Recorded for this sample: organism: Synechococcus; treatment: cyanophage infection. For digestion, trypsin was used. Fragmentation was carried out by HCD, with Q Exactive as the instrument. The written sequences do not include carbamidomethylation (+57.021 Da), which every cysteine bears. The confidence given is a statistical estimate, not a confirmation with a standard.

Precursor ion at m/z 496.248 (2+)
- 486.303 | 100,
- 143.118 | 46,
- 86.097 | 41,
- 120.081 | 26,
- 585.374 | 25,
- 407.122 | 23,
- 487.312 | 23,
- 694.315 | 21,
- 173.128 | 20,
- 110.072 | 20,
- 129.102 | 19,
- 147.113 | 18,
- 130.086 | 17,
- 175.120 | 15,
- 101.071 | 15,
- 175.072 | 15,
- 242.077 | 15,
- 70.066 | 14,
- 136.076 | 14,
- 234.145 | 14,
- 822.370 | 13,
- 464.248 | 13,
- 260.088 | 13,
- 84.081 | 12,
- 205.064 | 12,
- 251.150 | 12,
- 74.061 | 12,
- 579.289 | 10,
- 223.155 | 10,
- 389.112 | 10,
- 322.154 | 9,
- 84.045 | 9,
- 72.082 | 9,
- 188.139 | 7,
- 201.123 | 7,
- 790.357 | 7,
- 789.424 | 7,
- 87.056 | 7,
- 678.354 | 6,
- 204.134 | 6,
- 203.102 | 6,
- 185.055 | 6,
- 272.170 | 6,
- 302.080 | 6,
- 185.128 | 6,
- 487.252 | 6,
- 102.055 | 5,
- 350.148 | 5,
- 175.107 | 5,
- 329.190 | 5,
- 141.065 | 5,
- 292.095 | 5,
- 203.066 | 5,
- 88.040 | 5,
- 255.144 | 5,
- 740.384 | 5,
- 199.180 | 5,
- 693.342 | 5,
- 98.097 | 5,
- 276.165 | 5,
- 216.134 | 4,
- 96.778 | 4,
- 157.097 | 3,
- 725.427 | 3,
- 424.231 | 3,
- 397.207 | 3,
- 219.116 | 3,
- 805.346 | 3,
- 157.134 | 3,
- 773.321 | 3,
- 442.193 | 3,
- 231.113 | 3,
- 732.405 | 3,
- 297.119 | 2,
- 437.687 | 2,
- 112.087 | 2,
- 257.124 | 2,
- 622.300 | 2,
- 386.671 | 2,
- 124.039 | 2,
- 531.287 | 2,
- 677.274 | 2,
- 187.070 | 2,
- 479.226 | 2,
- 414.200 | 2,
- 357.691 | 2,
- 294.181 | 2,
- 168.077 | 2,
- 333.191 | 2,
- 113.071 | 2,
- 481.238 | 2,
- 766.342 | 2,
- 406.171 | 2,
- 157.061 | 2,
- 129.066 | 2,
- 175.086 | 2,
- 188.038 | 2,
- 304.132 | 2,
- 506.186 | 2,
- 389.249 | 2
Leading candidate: DSGM[+15.9949]VPITR
Confidence: 99%
PTMs: oxidation on M4
Chemical formula: C40H70N12O15S
Bond coverage: 7 of 8
Observed mass: 990.481 Da
Stretches of unproven order: D1-S2
Peaks accounted for: 70.066: immonium P, 72.082: immonium V, 74.061: immonium T, 86.097: immonium L/I, 88.040: a1, 112.087: immonium R-NH3, 175.072: a2, 175.120: y1, 185.055: b2-H2O, 203.066: b2, 242.077: b3-H2O, 260.088: b3, 276.165: y2, 292.095: internal SGM[+15.9949], 304.132: internal GM[+15.9949]V, 389.112: b4-H2O, 389.249: y3, 407.122: b4, 442.193: b5-CH4SO, 464.248: precursor-CH4SO 2+, 486.303: y4, 506.186: b5, 585.374: y5, 725.427: y7-CH4SO, 732.405: y6, 789.424: y7